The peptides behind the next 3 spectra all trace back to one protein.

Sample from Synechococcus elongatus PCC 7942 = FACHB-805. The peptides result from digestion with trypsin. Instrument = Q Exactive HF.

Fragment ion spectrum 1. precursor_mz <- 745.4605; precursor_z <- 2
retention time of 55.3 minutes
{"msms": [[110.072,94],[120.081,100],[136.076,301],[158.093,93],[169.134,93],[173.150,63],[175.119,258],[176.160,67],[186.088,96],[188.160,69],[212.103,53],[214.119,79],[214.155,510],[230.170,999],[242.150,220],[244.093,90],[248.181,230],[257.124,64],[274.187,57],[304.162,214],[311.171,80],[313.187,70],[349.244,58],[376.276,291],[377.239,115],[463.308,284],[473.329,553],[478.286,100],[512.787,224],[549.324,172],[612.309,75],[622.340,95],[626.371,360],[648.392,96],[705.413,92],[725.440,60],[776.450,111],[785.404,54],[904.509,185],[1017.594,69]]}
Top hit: [+229.1629]-FTAVGAQIPK[+229.1629]
Estimated probability: 0.99
Annotated peaks: 230.170: cleaved tag | 473.329: y2 | 376.276: y1 | 904.509: b7 | 549.324: b3 | 377.239: b1 | 776.450: b6 | 120.081: imm. F | 478.286: b2 | 648.392: b4 | 705.413: b5 | 313.187: internal AQI | 1017.594: b8 | 257.124: internal GAQ | 349.244: a1

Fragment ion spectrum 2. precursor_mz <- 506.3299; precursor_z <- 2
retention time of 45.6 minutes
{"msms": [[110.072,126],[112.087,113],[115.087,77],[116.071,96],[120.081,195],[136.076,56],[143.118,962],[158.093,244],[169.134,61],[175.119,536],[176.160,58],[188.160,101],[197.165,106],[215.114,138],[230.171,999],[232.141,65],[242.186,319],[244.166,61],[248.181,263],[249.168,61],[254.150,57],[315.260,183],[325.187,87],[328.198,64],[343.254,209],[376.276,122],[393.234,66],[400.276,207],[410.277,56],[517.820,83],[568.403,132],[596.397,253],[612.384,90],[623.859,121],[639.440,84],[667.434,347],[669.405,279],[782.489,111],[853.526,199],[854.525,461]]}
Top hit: [+229.1629]-LGPVALGR
Estimated probability: 0.99
Annotated peaks: 230.171: cleaved tag | 175.119: y1 | 667.434: b5 | 669.405: y7 | 596.397: b4 | 158.093: y1-NH3 | 343.254: b1 | 400.276: b2 | 315.260: a1 | 215.114: y2-NH3 | 568.403: a4 | 112.087: imm. R-NH3 | 612.384: y6 | 325.187: internal GPVA | 639.440: a5 | 232.141: y2 | 328.198: y3-NH3 | 254.150: internal GPV

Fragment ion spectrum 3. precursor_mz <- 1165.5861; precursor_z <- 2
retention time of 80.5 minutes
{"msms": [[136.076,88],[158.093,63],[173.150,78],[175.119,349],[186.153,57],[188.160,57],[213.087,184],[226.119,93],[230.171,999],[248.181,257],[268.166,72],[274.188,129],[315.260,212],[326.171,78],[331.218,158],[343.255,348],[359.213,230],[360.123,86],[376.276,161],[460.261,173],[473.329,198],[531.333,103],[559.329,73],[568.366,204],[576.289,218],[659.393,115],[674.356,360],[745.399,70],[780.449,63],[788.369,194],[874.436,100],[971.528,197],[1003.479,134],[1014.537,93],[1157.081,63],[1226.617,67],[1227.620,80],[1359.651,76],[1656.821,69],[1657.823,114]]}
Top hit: [+229.1629]-ETVDAEELQDLLNNNEVR
Estimated probability: 0.99
Annotated peaks: 230.171: cleaved tag | 674.356: b4 | 175.119: y1 | 359.213: b1 | 971.528: y8 | 460.261: b2 | 331.218: a1 | 1003.479: b7 | 274.188: y2 | 1657.823: y14 isotope | 531.333: a3 | 874.436: b6 | 1227.620: b9-H2O isotope | 1359.651: b10 | 559.329: b3 | 745.399: b5 | 1656.821: y14 | 1226.617: b9-H2O | 158.093: y1-NH3 | 1157.081: precursor-NH3++

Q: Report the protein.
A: ATP-dependent zinc metalloprotease FtsH (ftsH, Q31RJ0).

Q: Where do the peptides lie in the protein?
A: FTAVGAQIPK (183-192), LGPVALGR (522-529), ETVDAEELQDLLNNNEVR (591-608).

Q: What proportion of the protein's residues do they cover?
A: 36 of 613 residues covered (6%).